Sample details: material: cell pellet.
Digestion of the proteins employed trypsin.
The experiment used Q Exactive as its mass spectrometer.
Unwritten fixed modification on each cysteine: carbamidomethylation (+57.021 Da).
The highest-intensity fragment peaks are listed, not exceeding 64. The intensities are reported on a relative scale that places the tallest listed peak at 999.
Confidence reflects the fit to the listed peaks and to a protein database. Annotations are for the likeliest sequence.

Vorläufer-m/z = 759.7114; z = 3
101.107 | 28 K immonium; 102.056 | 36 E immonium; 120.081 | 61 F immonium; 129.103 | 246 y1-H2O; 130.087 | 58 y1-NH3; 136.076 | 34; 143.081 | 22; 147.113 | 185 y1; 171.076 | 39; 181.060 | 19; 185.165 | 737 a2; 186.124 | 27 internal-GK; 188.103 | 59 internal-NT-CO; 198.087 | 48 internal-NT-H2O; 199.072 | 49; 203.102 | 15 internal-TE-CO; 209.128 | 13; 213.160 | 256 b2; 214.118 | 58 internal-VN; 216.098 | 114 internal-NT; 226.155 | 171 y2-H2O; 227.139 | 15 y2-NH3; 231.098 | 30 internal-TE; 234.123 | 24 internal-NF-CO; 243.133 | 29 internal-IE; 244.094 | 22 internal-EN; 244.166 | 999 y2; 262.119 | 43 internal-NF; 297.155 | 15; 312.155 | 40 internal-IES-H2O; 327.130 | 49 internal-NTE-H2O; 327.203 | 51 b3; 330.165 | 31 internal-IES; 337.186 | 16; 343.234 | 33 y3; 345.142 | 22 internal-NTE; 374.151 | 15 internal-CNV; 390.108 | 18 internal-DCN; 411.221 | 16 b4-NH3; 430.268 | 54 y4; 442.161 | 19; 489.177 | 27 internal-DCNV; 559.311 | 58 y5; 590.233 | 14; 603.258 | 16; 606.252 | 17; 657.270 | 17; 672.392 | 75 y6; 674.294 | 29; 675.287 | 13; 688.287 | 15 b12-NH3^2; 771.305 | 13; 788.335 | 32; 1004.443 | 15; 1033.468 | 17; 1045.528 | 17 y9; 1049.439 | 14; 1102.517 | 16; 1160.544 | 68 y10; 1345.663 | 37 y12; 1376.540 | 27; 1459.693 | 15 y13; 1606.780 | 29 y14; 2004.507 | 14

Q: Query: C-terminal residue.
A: K, that is, lysine.

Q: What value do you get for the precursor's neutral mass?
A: First m/z − 1.00728, then × 3: 2276.112 Da.

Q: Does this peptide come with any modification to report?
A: Modifications to report: none.

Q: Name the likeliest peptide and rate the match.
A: IVNTENFNGKDCNVIESVPK
Match probability: 0.99

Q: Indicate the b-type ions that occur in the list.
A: b2 and b3.

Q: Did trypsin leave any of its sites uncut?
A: Missed after K10; count 1.

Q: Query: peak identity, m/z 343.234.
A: That peak, m/z 343.234, is y3: the last 3 residues (VPK), charge 1+.

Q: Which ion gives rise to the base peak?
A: What appears at m/z 244.166 is y2, namely the last 2 residues (PK), charge 1+.